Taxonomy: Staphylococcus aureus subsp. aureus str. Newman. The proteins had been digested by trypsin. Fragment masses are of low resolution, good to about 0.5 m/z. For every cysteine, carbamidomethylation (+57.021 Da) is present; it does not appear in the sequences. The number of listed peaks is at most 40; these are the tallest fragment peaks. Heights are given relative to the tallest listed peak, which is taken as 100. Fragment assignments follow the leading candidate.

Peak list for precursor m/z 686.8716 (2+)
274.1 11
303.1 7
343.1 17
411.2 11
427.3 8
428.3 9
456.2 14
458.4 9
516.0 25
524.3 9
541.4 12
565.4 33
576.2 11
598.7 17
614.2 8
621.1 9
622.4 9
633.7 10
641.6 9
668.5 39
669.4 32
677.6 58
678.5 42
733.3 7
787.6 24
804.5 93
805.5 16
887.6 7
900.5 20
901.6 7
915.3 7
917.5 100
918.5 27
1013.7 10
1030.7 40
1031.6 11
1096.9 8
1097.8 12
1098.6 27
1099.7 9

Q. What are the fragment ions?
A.
y2 +KR: 303.1
y4 +CL: 576.2
y6 +NN: 804.5
y7 +L: 917.5
y8 +L: 1030.7
y8²⁺: 516.0
y9²⁺ +V: 565.4
b4: 343.1
b5 +L: 456.2
y7-NH3: 900.5
a5: 428.3
a6: 541.4
prec-H2O²⁺: 677.6
y6 M+1: 805.5
y7-NH3 M+1: 901.6
y7 M+1: 918.5
y8 M+1: 1031.6

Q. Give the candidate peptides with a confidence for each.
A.
- GGEVLLNNCLKR	confident, 99%

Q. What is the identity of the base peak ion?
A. That peak, m/z 917.5, is y7: the last 7 residues (LNNCLKR), charge 1+.

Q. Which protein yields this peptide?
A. Uncharacterized protein (NWMN_0575, A0A0H3K6J3), residues 242 to 253.

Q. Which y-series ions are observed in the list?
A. y2, y4, y6, y7, y8 and y9.

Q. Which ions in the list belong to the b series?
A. b4 and b5.